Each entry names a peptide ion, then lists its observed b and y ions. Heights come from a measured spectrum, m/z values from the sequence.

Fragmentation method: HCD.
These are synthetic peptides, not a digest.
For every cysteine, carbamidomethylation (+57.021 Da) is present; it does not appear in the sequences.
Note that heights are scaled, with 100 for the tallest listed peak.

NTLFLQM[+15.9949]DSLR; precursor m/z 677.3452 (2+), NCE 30
(175.119,9.48) = y1
(216.098,61.47) = b2
(288.203,4.19) = y2
(329.182,40.01) = b3
(375.235,16.15) = y3
(383.182,3.06) = y6^2+
(439.724,6.99) = y7^2+
(476.250,11.93) = b4
(490.262,11.55) = y4
(513.258,8.56) = y8^2+
(569.800,6.52) = y9^2+
(589.334,0.82) = b5
(637.297,23.69) = y5
(765.356,57.28) = y6
(878.440,80.22) = y7
(1025.508,100.00) = y8
(1138.593,26.81) = y9
(1239.640,0.58) = y10

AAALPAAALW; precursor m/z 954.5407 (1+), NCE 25
(143.081,0.37) = b2
(205.097,0.70) = y1
(214.119,8.16) = b3
(318.181,1.41) = y2
(327.203,11.74) = b4
(389.218,0.73) = y3
(424.255,40.92) = b5
(460.255,1.90) = y4
(495.293,22.94) = b6
(531.293,0.16) = y5
(566.330,40.97) = b7
(628.345,93.36) = y6
(637.367,100.00) = b8
(741.429,8.79) = y7
(750.451,52.64) = b9
(812.466,1.47) = y8
(883.504,0.14) = y9

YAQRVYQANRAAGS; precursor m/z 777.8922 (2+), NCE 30
(519.267,25.44) = b4
(575.290,18.40) = y6
(596.813,21.46) = y11^2+
(618.336,18.23) = b5
(625.823,100.00) = b10^2+
(646.327,35.06) = y7
(661.342,21.23) = b11^2+
(696.860,36.57) = b12^2+
(725.371,73.05) = b13^2+
(774.385,41.53) = y8
(781.399,24.78) = b6
(909.458,25.39) = b7
(937.449,63.57) = y9
(1036.517,47.80) = y10

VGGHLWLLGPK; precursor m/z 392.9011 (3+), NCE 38
(147.113,20.01) = y1
(157.097,1.83) = b2
(214.119,1.40) = b3
(244.166,65.09) = y2
(301.187,100.00) = y3
(351.178,5.00) = b4
(414.271,52.00) = y4
(464.262,4.16) = b5
(482.292,9.70) = y8^2+
(527.355,26.46) = y5
(650.341,2.22) = b6
(713.434,37.43) = y6
(826.519,20.73) = y7

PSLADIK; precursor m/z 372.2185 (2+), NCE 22
(147.113,22.85) = y1
(185.092,18.87) = b2
(260.197,100.00) = y2
(298.176,3.46) = b3
(369.213,5.07) = b4
(446.261,8.90) = y4
(484.240,83.64) = b5
(559.345,28.05) = y5
(646.377,58.50) = y6

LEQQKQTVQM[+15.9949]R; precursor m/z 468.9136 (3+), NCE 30
(175.119,10.08) = y1
(243.134,66.21) = b2
(275.144,4.16) = y4^2+
(322.154,15.04) = y2
(371.193,8.78) = b3
(428.730,8.64) = b7^2+
(450.213,100.00) = y3
(453.745,21.06) = y7^2+
(499.251,7.98) = b4
(517.774,14.16) = y8^2+
(549.281,44.73) = y4
(581.803,30.76) = y9^2+
(646.325,71.88) = y10^2+
(650.329,59.08) = y5
(755.405,3.08) = b6
(778.388,33.54) = y6
(856.452,8.92) = b7
(906.483,17.86) = y7
(1034.541,6.20) = y8

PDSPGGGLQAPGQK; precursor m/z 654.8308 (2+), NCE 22
(147.113,7.79) = y1
(213.087,32.71) = b2
(300.119,84.57) = b3
(332.193,1.74) = y3
(397.172,2.28) = b4
(429.246,61.87) = y4
(454.193,4.75) = b5
(500.283,21.22) = y5
(505.275,60.25) = y11^2+
(511.215,4.14) = b6
(548.791,100.00) = y12^2+
(568.236,1.98) = b7
(606.304,6.90) = y13^2+
(628.341,11.86) = y6
(681.320,9.58) = b8
(741.425,4.96) = y7
(798.447,5.99) = y8
(809.379,9.68) = b9
(855.468,5.92) = y9
(880.416,27.17) = b10
(912.490,13.05) = y10
(1009.543,57.96) = y11
(1096.575,18.87) = y12
(1162.549,4.03) = b13
(1211.601,6.29) = y13

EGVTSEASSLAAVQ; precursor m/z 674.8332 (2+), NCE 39
(147.076,100.00) = y1
(187.071,7.31) = b2
(246.145,17.69) = y2
(286.140,4.02) = b3
(387.187,3.01) = b4
(474.219,2.07) = b5
(603.262,2.31) = b6
(675.367,3.63) = y7
(761.331,1.87) = b8
(848.363,1.69) = b9

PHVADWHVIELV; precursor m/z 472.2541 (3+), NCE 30
(118.086,63.57) = y1
(231.170,11.41) = y2
(235.119,56.98) = b2
(334.187,8.87) = b3
(405.224,2.61) = b4
(422.198,100.00) = b7^2+
(471.733,81.84) = b8^2+
(520.251,15.47) = b5
(528.275,36.82) = b9^2+
(592.796,89.06) = b10^2+
(649.338,7.62) = b11^2+
(706.331,4.44) = b6
(843.390,11.21) = b7
(942.458,5.43) = b8
(1055.542,0.57) = b9
(1184.585,2.74) = b10

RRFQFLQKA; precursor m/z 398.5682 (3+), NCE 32
(157.108,2.44) = b2^2+
(218.150,15.21) = y2
(294.672,17.18) = b4^2+
(346.208,1.98) = y3
(367.713,8.38) = y6^2+
(368.206,66.16) = b5^2+
(424.748,88.62) = b6^2+
(460.278,6.81) = b3
(488.777,100.00) = b7^2+
(552.825,11.25) = b8^2+
(588.336,2.47) = b4
(735.405,7.51) = b5
(848.489,8.81) = b6

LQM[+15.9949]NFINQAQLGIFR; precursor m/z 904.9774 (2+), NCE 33
(175.119,25.32) = y1
(242.150,42.26) = b2
(322.187,23.05) = y2
(389.185,11.26) = b3
(435.271,6.22) = y3
(492.293,39.18) = y4
(503.228,4.12) = b4
(605.377,22.47) = y5
(650.297,13.99) = b5
(733.436,21.17) = y6
(763.381,7.00) = b6
(804.473,37.01) = y7
(932.531,22.03) = y8
(1046.574,100.00) = y9
(1076.519,3.20) = b9
(1159.658,61.33) = y10
(1306.727,26.42) = y11
(1420.770,28.20) = y12
(1567.805,8.03) = y13

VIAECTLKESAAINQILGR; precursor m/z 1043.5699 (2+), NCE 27
(175.119,10.17) = y1
(213.160,16.87) = b2
(232.140,23.84) = y2
(284.197,11.32) = b3
(345.224,22.38) = y3
(413.239,12.83) = b4
(458.309,7.40) = y4
(573.270,8.78) = b5
(586.367,10.10) = y5
(674.318,20.68) = b6
(700.410,36.38) = y6
(757.438,5.50) = y14^2+
(787.402,18.57) = b7
(813.494,19.76) = y7
(837.454,40.14) = y15^2+
(884.531,34.91) = y8
(901.975,27.69) = y16^2+
(915.497,10.72) = b8
(937.494,73.29) = y17^2+
(955.568,28.12) = y9
(994.036,8.94) = y18^2+
(1042.600,64.99) = y10
(1131.571,12.01) = b10
(1171.643,100.00) = y11
(1202.609,7.65) = b11
(1273.646,7.53) = b12
(1299.738,70.46) = y12
(1386.730,9.00) = b13
(1412.822,21.13) = y13
(1513.870,15.80) = y14
(1673.900,10.03) = y15
(1741.915,5.11) = b16
(1802.943,4.24) = y16
(1854.999,5.17) = b17
(1873.980,4.36) = y17

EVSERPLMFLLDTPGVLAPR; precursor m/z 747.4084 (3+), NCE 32
(175.119,12.82) = y1
(229.118,20.25) = b2
(343.209,13.67) = y3
(355.221,33.59) = y7^2+
(456.293,13.46) = y4
(545.273,16.08) = b9^2+
(601.816,15.28) = b10^2+
(612.383,18.23) = y6
(709.436,100.00) = y7
(810.483,22.44) = y8
(925.510,70.07) = y9
(942.471,24.26) = b8
(1038.594,22.92) = y10
(1089.540,32.54) = b9
(1202.624,42.16) = b10